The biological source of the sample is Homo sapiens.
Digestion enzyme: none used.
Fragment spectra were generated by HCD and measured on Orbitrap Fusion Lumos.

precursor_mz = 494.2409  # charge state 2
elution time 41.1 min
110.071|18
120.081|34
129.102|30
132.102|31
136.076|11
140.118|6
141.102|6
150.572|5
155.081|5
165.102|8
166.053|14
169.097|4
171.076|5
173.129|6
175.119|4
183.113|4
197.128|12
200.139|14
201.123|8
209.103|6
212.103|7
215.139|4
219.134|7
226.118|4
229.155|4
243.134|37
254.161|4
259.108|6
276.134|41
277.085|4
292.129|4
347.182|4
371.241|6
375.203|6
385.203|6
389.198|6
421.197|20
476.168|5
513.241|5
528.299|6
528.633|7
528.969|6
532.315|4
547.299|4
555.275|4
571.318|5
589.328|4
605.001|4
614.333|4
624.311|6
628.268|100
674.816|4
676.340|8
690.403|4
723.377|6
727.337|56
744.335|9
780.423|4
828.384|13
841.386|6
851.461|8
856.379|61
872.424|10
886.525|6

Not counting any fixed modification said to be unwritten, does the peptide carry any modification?
No, none.

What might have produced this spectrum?
RPSGDDVEL (very strong, 98%)

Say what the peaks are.
ion	m/z
y(1)+	132.102
y(2)-H2O+	243.134
b(2)+	254.161
b(5)+	513.241
b(6)+	628.268
b(7)+	727.337
a(8)+	828.384
b(8)+	856.379

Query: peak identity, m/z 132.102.
The ion y(1)+ accounts for m/z 132.102: the last residue (L), charge 1+.

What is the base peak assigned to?
m/z 628.268: b(6)+, the first 6 residues (RPSGDD), charge 1+.

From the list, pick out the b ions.
b2, b5, b6, b7 and b8.